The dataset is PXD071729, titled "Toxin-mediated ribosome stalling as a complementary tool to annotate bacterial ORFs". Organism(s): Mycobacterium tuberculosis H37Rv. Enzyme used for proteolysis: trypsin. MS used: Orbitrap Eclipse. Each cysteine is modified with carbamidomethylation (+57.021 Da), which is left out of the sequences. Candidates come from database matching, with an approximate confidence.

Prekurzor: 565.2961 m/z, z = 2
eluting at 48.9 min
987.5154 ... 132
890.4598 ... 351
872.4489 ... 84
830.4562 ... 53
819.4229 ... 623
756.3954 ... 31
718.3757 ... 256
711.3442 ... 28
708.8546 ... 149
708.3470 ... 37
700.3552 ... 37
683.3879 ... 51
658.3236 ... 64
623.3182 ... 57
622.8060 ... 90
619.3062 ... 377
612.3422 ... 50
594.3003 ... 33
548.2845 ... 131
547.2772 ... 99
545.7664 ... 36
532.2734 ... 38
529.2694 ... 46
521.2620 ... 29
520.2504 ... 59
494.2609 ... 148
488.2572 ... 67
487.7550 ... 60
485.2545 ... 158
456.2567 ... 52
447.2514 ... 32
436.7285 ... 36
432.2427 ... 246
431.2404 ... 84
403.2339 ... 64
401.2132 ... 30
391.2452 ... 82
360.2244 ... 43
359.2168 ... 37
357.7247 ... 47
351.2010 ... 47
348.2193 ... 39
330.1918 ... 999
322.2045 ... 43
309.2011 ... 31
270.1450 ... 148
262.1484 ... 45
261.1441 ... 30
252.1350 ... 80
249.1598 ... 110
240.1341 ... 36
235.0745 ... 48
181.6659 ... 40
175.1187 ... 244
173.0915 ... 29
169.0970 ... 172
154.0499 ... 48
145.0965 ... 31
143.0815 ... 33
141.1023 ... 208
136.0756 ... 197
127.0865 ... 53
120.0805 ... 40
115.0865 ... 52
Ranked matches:
1. AAPATVSELDR: 99%
Formula: C47H80N14O18; Bond coverage: 8 of 10; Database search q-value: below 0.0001; Protein: Small ribosomal subunit protein bS6 (rpsF, P9WH31); Location: 67-77; Precursor neutral mass: 1128.578 Da
Assignments:
987.5154 ... 132 <y9>
890.4598 ... 351 <y8>
872.4489 ... 84 <y8-H2O>
830.4562 ... 53 <?>
819.4229 ... 623 <y7>
756.3954 ... 31 <?>
718.3757 ... 256 <y6>
711.3442 ... 28 <?>
708.8546 ... 149 <?>
708.3470 ... 37 <?>
700.3552 ... 37 <?>
683.3879 ... 51 <?>
658.3236 ... 64 <?>
623.3182 ... 57 <?>
622.8060 ... 90 <?>
619.3062 ... 377 <y5>
612.3422 ... 50 <?>
594.3003 ... 33 <?>
548.2845 ... 131 <?>
547.2772 ... 99 <?>
545.7664 ... 36 <?>
532.2734 ... 38 <y4>
529.2694 ... 46 <?>
521.2620 ... 29 <y10-NH3++>
520.2504 ... 59 <?>
494.2609 ... 148 <y9++>
488.2572 ... 67 <?>
487.7550 ... 60 <?>
485.2545 ... 158 <y9-H2O++>
456.2567 ... 52 <?>
447.2514 ... 32 <?>
436.7285 ... 36 <y8-H2O++>
432.2427 ... 246 <?>
431.2404 ... 84 <?>
403.2339 ... 64 <y3>
401.2132 ... 30 <y7-H2O++>
391.2452 ... 82 <?>
360.2244 ... 43 <?>
359.2168 ... 37 <?>
357.7247 ... 47 <?>
351.2010 ... 47 <?>
348.2193 ... 39 <?>
330.1918 ... 999 <?>
322.2045 ... 43 <?>
309.2011 ... 31 <?>
270.1450 ... 148 <PAT internal>
262.1484 ... 45 <?>
261.1441 ... 30 <?>
252.1350 ... 80 <PAT-H2O internal>
249.1598 ... 110 <?>
240.1341 ... 36 <b3>
235.0745 ... 48 <?>
181.6659 ... 40 <?>
175.1187 ... 244 <y1>
173.0915 ... 29 <?>
169.0970 ... 172 <?>
154.0499 ... 48 <?>
145.0965 ... 31 <?>
143.0815 ... 33 <b2>
141.1023 ... 208 <?>
136.0756 ... 197 <?>
127.0865 ... 53 <?>
120.0805 ... 40 <?>
115.0865 ... 52 <a2>